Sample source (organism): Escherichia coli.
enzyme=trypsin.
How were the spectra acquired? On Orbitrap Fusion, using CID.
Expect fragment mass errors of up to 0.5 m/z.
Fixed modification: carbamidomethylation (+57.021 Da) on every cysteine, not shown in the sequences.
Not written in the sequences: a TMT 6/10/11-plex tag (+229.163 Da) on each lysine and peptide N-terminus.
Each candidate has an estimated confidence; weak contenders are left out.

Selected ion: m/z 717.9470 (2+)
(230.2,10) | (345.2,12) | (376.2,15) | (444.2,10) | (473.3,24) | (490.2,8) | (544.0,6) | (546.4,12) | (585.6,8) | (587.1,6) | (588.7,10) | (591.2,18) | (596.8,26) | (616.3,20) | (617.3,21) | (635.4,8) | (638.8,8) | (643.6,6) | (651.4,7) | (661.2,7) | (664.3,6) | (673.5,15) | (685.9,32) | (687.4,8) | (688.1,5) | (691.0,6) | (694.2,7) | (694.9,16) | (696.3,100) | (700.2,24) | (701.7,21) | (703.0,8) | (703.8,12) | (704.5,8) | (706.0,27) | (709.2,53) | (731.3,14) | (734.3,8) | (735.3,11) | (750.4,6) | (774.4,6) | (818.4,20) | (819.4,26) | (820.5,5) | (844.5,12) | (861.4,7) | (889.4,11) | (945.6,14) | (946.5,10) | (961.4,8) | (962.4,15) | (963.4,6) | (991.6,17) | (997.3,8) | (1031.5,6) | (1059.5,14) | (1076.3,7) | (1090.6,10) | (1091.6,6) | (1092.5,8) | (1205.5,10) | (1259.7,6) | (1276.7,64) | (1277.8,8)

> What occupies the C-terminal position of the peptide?
Lysine, written K.

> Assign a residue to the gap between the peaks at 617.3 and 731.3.
Here the gap is 114.0, a match for asparagine (N) with its residue mass of 114.0.

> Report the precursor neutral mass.
From (m/z − 1.00728) × 2 we get 1433.879 Da.

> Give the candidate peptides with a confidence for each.
1. DVFINAGIK (confident, 99%)

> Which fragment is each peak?
m/z 709.2: prec-H2O^2
m/z 617.3: y4
m/z 818.4: b5
m/z 591.2: b3
m/z 991.6: y7
m/z 376.2: y1
m/z 731.3: y5
m/z 1059.5: b8
m/z 844.5: y6
m/z 345.2: b1
m/z 546.4: y3
m/z 889.4: b6
m/z 444.2: b2
m/z 1090.6: y8
m/z 704.5: b4
m/z 861.4: a6
m/z 1031.5: a8
m/z 1091.6: y8 13C

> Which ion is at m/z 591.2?
The m/z 591.2 peak is b3, meaning the first 3 residues (DVF), charge 1+.

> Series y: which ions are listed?
y1, y3, y4, y5, y6, y7 and y8.